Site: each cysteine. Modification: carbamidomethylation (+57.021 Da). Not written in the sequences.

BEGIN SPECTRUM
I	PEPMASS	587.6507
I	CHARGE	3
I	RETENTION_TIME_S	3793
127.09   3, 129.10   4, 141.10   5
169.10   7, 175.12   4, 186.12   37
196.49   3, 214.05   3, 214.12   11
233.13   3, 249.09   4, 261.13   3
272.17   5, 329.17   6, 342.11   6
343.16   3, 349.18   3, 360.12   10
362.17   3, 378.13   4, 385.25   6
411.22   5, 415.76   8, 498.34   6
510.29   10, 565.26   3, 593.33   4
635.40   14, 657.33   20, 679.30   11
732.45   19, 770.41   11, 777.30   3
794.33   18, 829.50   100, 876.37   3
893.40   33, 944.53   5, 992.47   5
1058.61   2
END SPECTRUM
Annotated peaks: 175.12 [y1] | 186.12 [a2] | 214.12 [b2] | 233.13 [internal M[+15.9949]L-CO] | 249.09 [internal TM[+15.9949]] | 261.13 [internal M[+15.9949]L] | 272.17 [y2] | 343.16 [b3] | 360.12 [internal ETM[+15.9949]-H2O] | 362.17 [internal TM[+15.9949]L] | 378.13 [internal ETM[+15.9949]] | 385.25 [y3] | 498.34 [y4] | 635.40 [y5] | 732.45 [y6] | 829.50 [y7] | 944.53 [y8]
Suggested sequence: NVETM[+15.9949]LLDPPHILPR
Match confidence: 0.99
Formula: C78H129N21O23S | Error: +0.7 ppm | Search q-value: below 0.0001 | From protein: K Homology domain-containing protein (SMACR_06322, A0A8S9A2Y0) | Protein positions: 138-152 | Protein's organism: Sordaria macrospora | Measured neutral mass: 1759.930 Da

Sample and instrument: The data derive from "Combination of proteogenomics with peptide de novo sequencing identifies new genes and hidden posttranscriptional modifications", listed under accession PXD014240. Organism(s): Sordaria macrospora. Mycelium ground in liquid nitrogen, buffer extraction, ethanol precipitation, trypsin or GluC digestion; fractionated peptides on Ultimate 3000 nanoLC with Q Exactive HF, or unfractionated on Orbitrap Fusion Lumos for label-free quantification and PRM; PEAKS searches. Conditions of this sample: strain: R19027 (wild type); genotype: wild type; genome: PRJNA391581; material: mycelium; time: 7 days; medium: BMM liquid medium; method: trypsin digestion, pH 8. Digest: trypsin.